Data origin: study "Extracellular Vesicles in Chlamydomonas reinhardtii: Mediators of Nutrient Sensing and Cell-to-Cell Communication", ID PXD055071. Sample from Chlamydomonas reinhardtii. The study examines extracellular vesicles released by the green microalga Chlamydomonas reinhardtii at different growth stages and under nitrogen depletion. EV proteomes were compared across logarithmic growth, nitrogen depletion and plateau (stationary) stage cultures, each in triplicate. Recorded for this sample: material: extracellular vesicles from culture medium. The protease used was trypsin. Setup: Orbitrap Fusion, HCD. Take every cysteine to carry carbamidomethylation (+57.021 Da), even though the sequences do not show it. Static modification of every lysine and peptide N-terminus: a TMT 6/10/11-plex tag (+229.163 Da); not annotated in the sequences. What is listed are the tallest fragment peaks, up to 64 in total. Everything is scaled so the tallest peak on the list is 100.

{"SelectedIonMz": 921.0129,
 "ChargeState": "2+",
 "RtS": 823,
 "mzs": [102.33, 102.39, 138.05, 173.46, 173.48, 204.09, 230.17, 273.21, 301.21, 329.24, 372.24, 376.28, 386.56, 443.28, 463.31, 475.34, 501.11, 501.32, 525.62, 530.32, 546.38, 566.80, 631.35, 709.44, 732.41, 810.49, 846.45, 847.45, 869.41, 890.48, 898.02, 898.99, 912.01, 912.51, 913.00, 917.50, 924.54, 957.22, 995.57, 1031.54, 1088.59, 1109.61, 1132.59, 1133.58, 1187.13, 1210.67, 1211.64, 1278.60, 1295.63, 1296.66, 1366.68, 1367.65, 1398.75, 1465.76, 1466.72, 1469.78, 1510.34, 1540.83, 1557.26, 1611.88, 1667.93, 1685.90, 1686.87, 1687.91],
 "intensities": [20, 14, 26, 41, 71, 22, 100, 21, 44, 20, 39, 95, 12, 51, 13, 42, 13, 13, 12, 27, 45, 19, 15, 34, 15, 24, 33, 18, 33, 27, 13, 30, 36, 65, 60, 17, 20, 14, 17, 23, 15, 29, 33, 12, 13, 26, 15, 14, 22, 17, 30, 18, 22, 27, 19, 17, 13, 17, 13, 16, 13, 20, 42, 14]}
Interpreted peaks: cleaved tag (230.17), a1 (273.21), b1 (301.21), b2 (372.24), y1 (376.28), b3 (443.28), y2 (475.34), b4 (530.32), y3 (546.38), b5 (631.35), y4 (709.44), b6 (732.41), y5 (810.49), b7 (846.45), parent-H2O++ (912.01), parent-NH3++ (912.51), b8 (917.50), y6 (924.54), y7 (995.57), b9 (1031.54), y8 (1109.61), b10 (1132.59), y9 (1210.67), b11-NH3 (1278.60), b11 (1295.63), b12 (1366.68), y11 (1398.75), b13 (1465.76), y12 (1469.78), y13 (1540.83)
Ranked matches:
  AAASTTNANTYAVK (near certain)
Modified residues: only the fixed ones
Formula: C74[13C]8H135N19[15N]2O26
Calculated monoisotopic mass: 1840.0096 Da
Explained intensity: 58%
Precursor neutral mass: 1840.011 Da
Specificity: one end was not made by the enzyme
Residues whose order the peaks leave open: none